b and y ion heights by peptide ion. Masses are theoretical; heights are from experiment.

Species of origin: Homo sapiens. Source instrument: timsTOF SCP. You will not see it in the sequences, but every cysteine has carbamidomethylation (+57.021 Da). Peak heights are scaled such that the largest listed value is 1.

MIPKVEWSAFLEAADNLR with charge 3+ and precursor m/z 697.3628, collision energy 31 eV
(245.132 0.53) [b2]
(294.659 0.35) [y5²⁺]
(402.246 0.43) [y3]
(442.739 0.69) [b7²⁺]
(451.241 0.32) [y8²⁺]
(486.255 0.21) [b8²⁺]
(517.273 0.41) [y4]
(524.775 0.52) [y9²⁺]
(588.310 1.00) [y5]
(595.307 0.63) [b10²⁺]
(603.809 0.14) [y11²⁺]
(651.849 0.56) [b11²⁺]
(659.347 0.56) [y6]
(698.391 0.78) [b6]
(716.371 0.61) [b12²⁺]
(751.889 0.39) [b13²⁺]
(788.390 0.63) [y7]
(884.470 0.37) [b7]
(901.474 0.50) [y8]
(923.478 0.45) [y16²⁺]
(1042.539 0.46) [b9]

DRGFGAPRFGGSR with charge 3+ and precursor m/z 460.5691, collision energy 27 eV
(319.172 0.46) [y3]
(376.194 0.92) [y4]
(388.712 0.52) [y7²⁺]
(429.222 0.51) [b8²⁺]
(452.741 0.54) [y9²⁺]
(523.262 0.42) [y5]
(533.247 1.00) [b5]
(554.786 0.86) [y11²⁺]
(559.778 0.65) [b11²⁺]
(604.284 0.45) [b6]

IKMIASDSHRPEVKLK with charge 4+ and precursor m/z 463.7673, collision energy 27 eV
(242.186 0.24) [b2]
(260.197 0.44) [y2]
(373.227 0.59) [b3]
(388.292 0.79) [y3]
(435.282 0.54) [y7²⁺]
(486.311 0.47) [b4]
(487.360 0.35) [y4]
(503.811 0.38) [y8²⁺]
(547.327 0.62) [y9²⁺]
(557.348 0.71) [b5]
(604.841 0.38) [y10²⁺]
(648.357 0.62) [y11²⁺]
(683.875 1.00) [y12²⁺]
(713.456 0.32) [y6]
(740.418 0.40) [y13²⁺]
(759.407 0.38) [b7]
(805.938 0.54) [y14²⁺]
(1006.616 0.07) [y8]

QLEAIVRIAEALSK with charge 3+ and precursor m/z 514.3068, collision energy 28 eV
(234.145 0.32) [y2]
(242.150 0.31) [b2]
(418.266 0.08) [y4]
(444.269 0.50) [y8²⁺]
(493.803 0.30) [y9²⁺]
(547.309 0.35) [y5]
(550.345 0.85) [y10²⁺]
(585.864 1.00) [y11²⁺]
(618.346 0.28) [y6]
(650.385 0.59) [y12²⁺]
(654.388 0.15) [b12²⁺]
(697.904 0.50) [b13²⁺]
(731.430 0.23) [y7]

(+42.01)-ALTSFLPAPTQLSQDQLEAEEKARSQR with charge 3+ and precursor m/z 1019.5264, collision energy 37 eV
(227.139 0.16) [b2]
(328.187 0.20) [b3]
(390.210 0.05) [y3]
(415.219 0.50) [b4]
(502.268 0.06) [y8²⁺]
(562.287 0.51) [b5]
(617.348 0.06) [y5]
(675.371 1.00) [b6]
(722.879 0.17) [y12²⁺]
(745.443 0.19) [y6]
(772.424 0.03) [b7]
(843.461 0.14) [b8]
(874.485 0.05) [y7]
(887.938 0.20) [y15²⁺]
(944.480 0.16) [y16²⁺]
(1008.509 0.11) [y17²⁺]
(1107.559 0.08) [y19²⁺]
(1143.078 0.16) [y20²⁺]
(1191.604 0.30) [y21²⁺]
(1248.146 0.28) [y22²⁺]
(1321.680 0.03) [y23²⁺]

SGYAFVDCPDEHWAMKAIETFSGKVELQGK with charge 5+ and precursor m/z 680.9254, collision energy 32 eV
(308.124 0.42) [b3]
(332.193 0.39) [y3]
(445.277 0.38) [y4]
(473.272 0.25) [y9²⁺]
(574.320 1.00) [y5]
(673.388 0.45) [y6]
(740.325 0.40) [b7]
(801.483 0.32) [y7]
(858.504 0.42) [y8]
(918.998 0.63) [y17²⁺]

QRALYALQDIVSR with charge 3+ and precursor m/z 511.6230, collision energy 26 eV
(262.151 0.51) [y2]
(285.167 0.35) [b2]
(361.219 0.74) [y3]
(408.740 0.63) [b7²⁺]
(469.288 1.00) [b4]
(474.303 0.71) [y4]
(530.283 0.38) [b9²⁺]
(589.330 0.30) [y5]
(589.332 0.82) [y10²⁺]
(632.352 0.33) [b5]
(703.389 0.46) [b6]
(717.389 0.54) [y6]
(816.473 0.31) [b7]
(830.473 0.25) [y7]
(901.510 0.46) [y8]
(1059.558 0.15) [b9]